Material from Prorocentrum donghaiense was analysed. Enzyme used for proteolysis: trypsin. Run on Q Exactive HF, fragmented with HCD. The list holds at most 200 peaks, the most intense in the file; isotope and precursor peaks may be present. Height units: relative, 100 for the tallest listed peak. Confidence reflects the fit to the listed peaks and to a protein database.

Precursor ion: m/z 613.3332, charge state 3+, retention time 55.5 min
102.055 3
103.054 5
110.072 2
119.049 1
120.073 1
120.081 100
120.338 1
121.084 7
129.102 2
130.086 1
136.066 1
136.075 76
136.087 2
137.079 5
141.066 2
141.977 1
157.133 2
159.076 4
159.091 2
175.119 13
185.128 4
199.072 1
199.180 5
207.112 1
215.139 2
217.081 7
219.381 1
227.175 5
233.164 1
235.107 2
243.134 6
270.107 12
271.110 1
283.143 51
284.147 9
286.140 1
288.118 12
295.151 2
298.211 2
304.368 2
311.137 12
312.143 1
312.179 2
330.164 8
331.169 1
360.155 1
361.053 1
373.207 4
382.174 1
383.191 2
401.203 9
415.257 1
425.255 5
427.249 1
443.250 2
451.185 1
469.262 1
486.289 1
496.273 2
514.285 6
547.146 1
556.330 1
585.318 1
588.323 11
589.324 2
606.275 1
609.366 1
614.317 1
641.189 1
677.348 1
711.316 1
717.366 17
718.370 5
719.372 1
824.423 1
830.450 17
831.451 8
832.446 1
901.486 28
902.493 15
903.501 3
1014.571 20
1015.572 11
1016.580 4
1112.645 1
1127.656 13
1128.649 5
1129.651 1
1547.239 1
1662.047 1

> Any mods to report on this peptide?
No modification to report.

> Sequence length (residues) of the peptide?
It has 15 residues.

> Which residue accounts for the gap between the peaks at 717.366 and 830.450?
A difference of 113.084 is observed; it matches leucine or isoleucine (L/I), residue mass 113.084.

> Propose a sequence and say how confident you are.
{"FYASEILLAIEYLHR": 0.99}

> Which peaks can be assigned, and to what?
120.081 = immonium F, 136.075 = immonium Y, 283.143 = a2, 901.486 = y7, 1014.571 = y8, 830.450 = y6, 717.366 = y5, 902.493 = y7 13C, 175.119 = y1, 1127.656 = y9, 270.107 = internal-ASE-H2O, 288.118 = internal-ASE, 311.137 = b2, 588.323 = y4, 1015.572 = y8 13C, 401.203 = internal-ASEI, 284.147 = a2 13C, 330.164 = internal-SEI, 831.451 = y6 13C, 217.081 = internal-SE, 121.084 = immonium F 13C, 243.134 = internal-EI, 199.180 = internal-IL-CO, 137.079 = immonium Y 13C, 227.175 = internal-IL, 1128.649 = y9 13C, 718.370 = y5 13C, 159.076 = internal-AS, 1016.580 = y8 13C2, 185.128 = internal-LA, 102.055 = immonium E, 903.501 = y7 13C2, 443.250 = internal-SEIL, 312.179 = y2, 157.133 = internal-LA-CO, 141.066 = internal-AS-H2O, 298.211 = internal-LLA, 295.151 = y2-NH3, 215.139 = internal-EI-CO, 110.072 = immonium H, 235.107 = internal-YA, 589.324 = y4 13C, 312.143 = b2 13C, 207.112 = internal-YA-CO, 271.110 = internal-ASE-H2O 13C, 824.423 = b7, 382.174 = b3, 199.072 = internal-SE-H2O, 719.372 = y5 13C2, 1129.651 = y9 13C2, 331.169 = internal-SEI 13C

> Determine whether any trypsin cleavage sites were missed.
Zero missed sites.

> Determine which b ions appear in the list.
b2, b3 and b7.